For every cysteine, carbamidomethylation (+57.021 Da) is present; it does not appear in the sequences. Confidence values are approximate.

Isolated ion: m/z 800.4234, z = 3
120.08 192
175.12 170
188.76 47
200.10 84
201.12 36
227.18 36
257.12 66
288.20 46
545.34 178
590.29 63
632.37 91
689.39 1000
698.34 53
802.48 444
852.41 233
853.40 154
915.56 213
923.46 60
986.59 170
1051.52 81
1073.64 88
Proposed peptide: NFHPWGIAQQFSAILGSGSLLR [very high]
Modified residues: none
Precursor error: -2.6 ppm
Cleavages seen: 13 of 21
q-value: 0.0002
Measured neutral mass: 2398.248 Da
Order not fixed by the main ion series: N1-I7, G18-L20
Peak annotations:
m/z 175.12: y1
m/z 288.20: y2
m/z 545.34: y5
m/z 632.37: y6
m/z 689.39: y7
m/z 802.48: y8
m/z 915.56: y9
m/z 986.59: y10
m/z 1073.64: y11
m/z 852.41: b7
m/z 923.46: b8
m/z 1051.52: b9
m/z 590.29: b10 2+
m/z 698.34: b12-H2O 2+
m/z 200.10: AQ internal
m/z 201.12: SL internal
m/z 227.18: IL internal
m/z 257.12: QQ internal
m/z 120.08: imm(F)
m/z 853.40: b7 isotope

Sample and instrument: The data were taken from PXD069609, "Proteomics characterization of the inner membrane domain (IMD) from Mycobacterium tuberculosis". The sample was obtained from Mycobacterium tuberculosis TBR27. The peptides result from digestion with trypsin. Acquired on Q Exactive.